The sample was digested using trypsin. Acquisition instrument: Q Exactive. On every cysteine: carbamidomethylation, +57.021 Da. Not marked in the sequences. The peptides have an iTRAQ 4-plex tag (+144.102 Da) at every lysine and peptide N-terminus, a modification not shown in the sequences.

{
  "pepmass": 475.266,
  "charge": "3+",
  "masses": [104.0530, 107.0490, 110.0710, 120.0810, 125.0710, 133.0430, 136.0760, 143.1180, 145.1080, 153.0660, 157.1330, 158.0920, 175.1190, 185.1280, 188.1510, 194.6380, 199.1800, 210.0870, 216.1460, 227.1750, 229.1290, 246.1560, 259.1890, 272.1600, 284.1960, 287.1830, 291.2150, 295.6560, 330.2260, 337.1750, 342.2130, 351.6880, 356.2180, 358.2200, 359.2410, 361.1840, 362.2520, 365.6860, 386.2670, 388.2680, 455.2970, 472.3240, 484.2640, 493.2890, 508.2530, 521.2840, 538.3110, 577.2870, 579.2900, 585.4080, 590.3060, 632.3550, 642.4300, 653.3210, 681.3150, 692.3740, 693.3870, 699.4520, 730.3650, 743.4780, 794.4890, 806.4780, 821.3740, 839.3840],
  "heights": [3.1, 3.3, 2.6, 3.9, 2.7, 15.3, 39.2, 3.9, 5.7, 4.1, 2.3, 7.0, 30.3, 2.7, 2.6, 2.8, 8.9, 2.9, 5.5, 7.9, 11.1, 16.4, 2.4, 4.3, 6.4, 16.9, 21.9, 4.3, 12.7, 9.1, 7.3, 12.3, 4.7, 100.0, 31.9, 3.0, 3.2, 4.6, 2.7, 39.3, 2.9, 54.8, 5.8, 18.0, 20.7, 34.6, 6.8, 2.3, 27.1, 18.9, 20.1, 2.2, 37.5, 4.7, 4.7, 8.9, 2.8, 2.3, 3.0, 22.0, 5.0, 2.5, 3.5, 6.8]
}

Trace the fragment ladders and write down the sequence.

The precursor is at m/z 475.266, its charge is 3+, and its neutral mass is 1422.776 Da.

y ladder (C-terminus first), start = water + proton (19.018):
y1 175.1190: +156.1012 = R
y2 246.1560: +71.0370 = A
y3 359.2410: +113.0850 = L/I
y4 472.3240: +113.0830 = L/I
y5 585.4080: +113.0840 = L/I
y6 642.4300: +57.0220 = G
y7 743.4780: +101.0480 = T
The last y ion falls 680.31 short of MH+, which corresponds to a gap, not read here

b ions read from the N-terminal end; the starting point is a proton (1.007):
b1 216.1460: +215.1387 = A with the terminal +144.10
b2 287.1830: +71.0370 = A
b3 358.2200: +71.0370 = A
b4 521.2840: +163.0640 = Y
b5 681.3150: +160.0310 = C(+57.02)
b7 839.3840: +158.0690 = tentatively A + S, or G + T, order unknown

Sequence matched: AAAYCTGLLLAR (theoretical mass 1422.778 Da). The steps do not tell L from I, so the letters chosen there are not shown by the ladders.

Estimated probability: 0.99
Labelled peaks: 175.1190 y1, 246.1560 y2, 359.2410 y3, 472.3240 y4, 585.4080 y5, 642.4300 y6, 743.4780 y7, 216.1460 b1, 287.1830 b2, 358.2200 b3, 521.2840 b4, 681.3150 b5, 839.3840 b7, 158.0920 y1-NH3, 229.1290 y2-NH3, 342.2130 y3-NH3, 455.2970 y4-NH3, 821.3740 b7-H2O, 188.1510 a1, 259.1890 a2, 330.2260 a3, 493.2890 a4, 653.3210 a5, 157.1330 internal LA-CO, 185.1280 internal LA, 199.1800 internal LL-CO, 227.1750 internal LL, 272.1600 internal TGL, 284.1960 internal GLL, 133.0430 C(cam) immonium, 136.0760 Y immonium, 145.1080 tag ion